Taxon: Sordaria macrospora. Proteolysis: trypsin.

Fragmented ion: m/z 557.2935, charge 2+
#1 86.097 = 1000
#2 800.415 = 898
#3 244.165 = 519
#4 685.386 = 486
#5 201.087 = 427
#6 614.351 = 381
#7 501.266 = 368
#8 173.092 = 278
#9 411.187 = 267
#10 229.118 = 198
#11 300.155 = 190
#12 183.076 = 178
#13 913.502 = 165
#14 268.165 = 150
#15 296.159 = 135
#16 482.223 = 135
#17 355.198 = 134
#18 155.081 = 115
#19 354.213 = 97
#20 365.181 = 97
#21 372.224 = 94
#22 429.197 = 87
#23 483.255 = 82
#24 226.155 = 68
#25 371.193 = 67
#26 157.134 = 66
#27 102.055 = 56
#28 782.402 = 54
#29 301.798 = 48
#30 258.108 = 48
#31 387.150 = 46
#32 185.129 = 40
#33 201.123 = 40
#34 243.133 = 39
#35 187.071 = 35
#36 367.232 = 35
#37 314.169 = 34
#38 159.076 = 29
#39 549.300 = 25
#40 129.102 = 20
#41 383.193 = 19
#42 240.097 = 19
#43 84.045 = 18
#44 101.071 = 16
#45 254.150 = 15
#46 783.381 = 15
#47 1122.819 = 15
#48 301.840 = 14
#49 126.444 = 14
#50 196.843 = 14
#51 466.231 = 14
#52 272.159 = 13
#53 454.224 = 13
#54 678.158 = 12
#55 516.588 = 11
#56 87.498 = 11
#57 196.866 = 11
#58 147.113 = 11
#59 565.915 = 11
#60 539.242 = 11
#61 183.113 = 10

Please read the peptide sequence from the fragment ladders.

In neutral form, the 2+ precursor at m/z 557.2935 has a mass of 1112.572 Da.

y ions read from the C-terminal end; the starting point is water plus a proton (19.018):
y1 147.113: +128.095 = K
y2 244.165: +97.052 = P
y3 372.224: +128.059 = Q
y4 501.266: +129.042 = E
y5 614.351: +113.085 = L/I
y6 685.386: +71.035 = A
y7 800.415: +115.029 = D
y8 913.502: +113.087 = L/I
How far from the last y ion to MH+? 200.08 = a gap, perhaps A + E

b series read N-terminus first; origin at a proton (1.007):
b2 201.087: +200.080 = a gap, perhaps A + E
b3 314.169: +113.082 = L/I
b4 429.197: +115.028 = D

That gives [200.080 Da]LDALEQPK; these steps do not settle the rest. Mass does not tell L from I, so L stands for either.

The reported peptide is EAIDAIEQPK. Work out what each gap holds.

Gap 200.080 -> EA (200.080)
The whole peptide comes to 1112.571 Da, against 1112.572 measured.

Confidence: 0.99
Ion assignments: immonium E-H2O (84.045), immonium L/I (86.097), immonium Q (101.071), a1 (102.055), y1-H2O (129.102), y1 (147.113), int AI-CO (157.134), int DA-CO (159.076), a2 (173.092), b2-H2O (183.076), int AI (185.129), int DA (187.071), b2 (201.087), int ID-CO (201.123), y2-H2O (226.155), int ID (229.118), int EQ-H2O (240.097), int IE (243.133), y2 (244.165), int EQ (258.108), b3-H2O (296.159), int AID (300.155), b3 (314.169), y3-H2O (354.213), y3-NH3 (355.198), int IEQ (371.193), y3 (372.224), b4-H2O (411.187), b4 (429.197), b5-H2O (482.223), y4-H2O (483.255), y4 (501.266), y5 (614.351), y6 (685.386), y7-H2O (782.402), y7-NH3 (783.381), y7 (800.415), y8 (913.502)